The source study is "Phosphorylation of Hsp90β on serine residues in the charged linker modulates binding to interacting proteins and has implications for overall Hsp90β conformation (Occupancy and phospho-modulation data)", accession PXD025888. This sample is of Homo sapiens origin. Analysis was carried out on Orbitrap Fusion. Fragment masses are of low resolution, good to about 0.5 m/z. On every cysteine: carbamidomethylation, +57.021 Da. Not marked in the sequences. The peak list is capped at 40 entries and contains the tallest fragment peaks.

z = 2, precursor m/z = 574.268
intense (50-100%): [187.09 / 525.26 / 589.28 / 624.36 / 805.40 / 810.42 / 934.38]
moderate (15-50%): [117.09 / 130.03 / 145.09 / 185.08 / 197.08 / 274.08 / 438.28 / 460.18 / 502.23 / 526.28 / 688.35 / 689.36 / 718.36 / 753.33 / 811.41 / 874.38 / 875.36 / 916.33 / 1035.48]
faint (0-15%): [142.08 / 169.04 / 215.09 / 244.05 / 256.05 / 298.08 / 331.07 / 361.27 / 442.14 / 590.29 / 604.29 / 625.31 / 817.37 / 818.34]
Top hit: SGEGEVSGLM(ox)R(+10) [99%]
Modified residues: oxidation on M10 and a heavy SILAC label on R11; Elemental formula: C38[13C]6H76N10[15N]4O19S; Theoretical neutral mass: 1146.5215 Da; Explained intensity: 36%; Species: Homo sapiens; Measured neutral mass: 1146.521 Da; Order taken from the database: S1-G2, G8-M10
Ions assigned:
589.28: y5
688.35: y6
874.38: y8
145.09: b2
502.23: y4
274.08: b3
460.18: b5
185.08: y1
117.09: a2
875.36: y8 13C
689.36: y6 13C
590.29: y5 13C
256.05: b3-H2O
442.14: b5-H2O
331.07: b4
817.37: y7